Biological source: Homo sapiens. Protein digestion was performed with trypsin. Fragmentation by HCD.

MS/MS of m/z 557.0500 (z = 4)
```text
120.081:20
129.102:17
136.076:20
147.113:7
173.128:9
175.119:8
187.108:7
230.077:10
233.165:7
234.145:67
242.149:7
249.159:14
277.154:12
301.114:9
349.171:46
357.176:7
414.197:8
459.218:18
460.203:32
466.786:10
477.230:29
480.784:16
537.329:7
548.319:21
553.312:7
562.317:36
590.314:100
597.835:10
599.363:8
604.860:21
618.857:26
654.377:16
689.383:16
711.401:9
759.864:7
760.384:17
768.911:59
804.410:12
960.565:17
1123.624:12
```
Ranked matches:
1) SNRKLTFLYLANDVIQN(deam)SK, probable, 90%
Monoisotopic mass: 2224.1852 Da
Bond coverage: 12 of 18
Species: Homo sapiens
Precursor neutral mass: 2224.171 Da
Peak annotations:
mz,ion
120.081,imm. F
129.102,y1-H2O
136.076,imm. Y
147.113,y1
230.077,int ND
234.145,y2
242.149,int IQ
249.159,int LY-CO
277.154,int LY
301.114,int AND
349.171,y3
357.176,int IQN(deam)
414.197,int LAND
459.218,y4-H2O
460.203,y4-NH3
477.230,y4
480.784,b8(2+)
553.312,b9-H2O(2+)
562.317,b9(2+)
590.314,y5
599.363,b5
618.857,b10(2+)
654.377,b11(2+)
689.383,y6
711.401,b12(2+)
768.911,b13(2+)
804.410,y7
960.565,b8
1123.624,b9